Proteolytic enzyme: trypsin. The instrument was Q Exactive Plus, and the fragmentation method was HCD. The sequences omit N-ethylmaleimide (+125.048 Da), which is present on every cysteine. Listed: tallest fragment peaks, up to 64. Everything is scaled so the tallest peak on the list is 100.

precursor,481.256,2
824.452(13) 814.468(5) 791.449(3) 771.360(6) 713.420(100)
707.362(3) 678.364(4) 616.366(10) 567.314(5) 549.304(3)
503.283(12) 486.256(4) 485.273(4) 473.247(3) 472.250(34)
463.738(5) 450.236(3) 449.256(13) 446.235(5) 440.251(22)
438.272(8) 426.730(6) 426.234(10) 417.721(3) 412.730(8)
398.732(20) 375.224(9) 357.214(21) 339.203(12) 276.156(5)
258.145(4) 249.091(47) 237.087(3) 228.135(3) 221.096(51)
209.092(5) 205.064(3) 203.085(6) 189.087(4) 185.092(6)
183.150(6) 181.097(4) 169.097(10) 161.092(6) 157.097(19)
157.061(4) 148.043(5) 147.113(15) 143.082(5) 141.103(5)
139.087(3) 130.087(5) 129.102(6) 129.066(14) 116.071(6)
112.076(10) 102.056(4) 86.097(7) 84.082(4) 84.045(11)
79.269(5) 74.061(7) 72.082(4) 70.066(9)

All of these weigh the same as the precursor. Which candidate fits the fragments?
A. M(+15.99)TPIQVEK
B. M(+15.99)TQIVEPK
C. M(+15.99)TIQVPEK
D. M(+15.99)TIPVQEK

M(+15.99)TPIQVEK, labeled A.

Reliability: 99%
Matched peaks:
- P immonium, 70.066
- V immonium, 72.082
- T immonium, 74.061
- E-H2O immonium, 84.045
- K-NH3 immonium, 84.082
- L/I immonium, 86.097
- E immonium, 102.056
- y1-H2O, 129.102
- y1-NH3, 130.087
- y1, 147.113
- b2-CH4SO, 185.092
- a2, 221.096
- int. QV, 228.135
- b2, 249.091
- y2-H2O, 258.145
- y2, 276.156
- int. PIQ, 339.203
- y6^2, 357.214
- y3, 375.224
- y7-H2O^2, 398.732
- int. PIQV, 438.272
- int. TPIQ, 440.251
- precursor-CH4SO^2, 449.256
- precursor-H2O^2, 472.250
- y4-H2O, 485.273
- y4-NH3, 486.256
- y4, 503.283
- int. PIQVE, 567.314
- y5, 616.366
- y6, 713.420
- y7, 814.468